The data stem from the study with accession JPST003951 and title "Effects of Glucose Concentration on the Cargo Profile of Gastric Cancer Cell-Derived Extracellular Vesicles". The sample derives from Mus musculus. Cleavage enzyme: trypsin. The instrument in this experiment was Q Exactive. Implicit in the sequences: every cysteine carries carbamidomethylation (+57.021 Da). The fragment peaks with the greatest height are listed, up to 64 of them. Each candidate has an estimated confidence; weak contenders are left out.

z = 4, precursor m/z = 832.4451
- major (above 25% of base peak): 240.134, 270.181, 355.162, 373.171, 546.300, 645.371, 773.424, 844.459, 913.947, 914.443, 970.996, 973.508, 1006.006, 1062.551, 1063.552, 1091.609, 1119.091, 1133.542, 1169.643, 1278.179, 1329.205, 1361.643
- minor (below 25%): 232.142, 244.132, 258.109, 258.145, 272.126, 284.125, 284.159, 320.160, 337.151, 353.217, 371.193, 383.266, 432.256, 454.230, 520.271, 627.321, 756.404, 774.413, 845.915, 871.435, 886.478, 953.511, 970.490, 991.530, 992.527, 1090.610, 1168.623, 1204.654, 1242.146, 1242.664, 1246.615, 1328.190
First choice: EKDVSLTAFVLIALHEAKDICEAQVNSLGR (99%)
Mods: only the fixed ones
Precursor mass error: +5.2 ppm
Intensity explained: 68%
Protein match: Complement C3 (C3, Q2UVX4)
Position in protein: 1137-1166
Taxon: Bos taurus
Observed mass: 3325.751 Da
Order not fixed by the main ion series: E1-K2, V4-L6, T7-F9, H15-K18, S27-L28, G29-R30
Annotation: {"232.142": "y(2)", "240.134": "b(2)-H2O", "258.145": "b(2)", "320.160": "TAF internal", "355.162": "b(3)-H2O", "373.171": "b(3)", "432.256": "y(4)", "454.230": "b(4)-H2O", "546.300": "y(5)", "645.371": "y(6)", "756.404": "y(7)-NH3", "773.424": "y(7)", "844.459": "y(8)", "913.947": "y(16)++", "914.443": "y(16)++ isotope", "970.490": "y(17)++", "970.996": "y(17)++ isotope", "973.508": "y(9)", "1006.006": "y(18)++", "1062.551": "y(19)++", "1119.091": "y(20)++", "1133.542": "y(10)", "1168.623": "y(21)++", "1242.146": "b(22)++", "1246.615": "y(11)", "1328.190": "y(24)++", "1361.643": "y(12)"}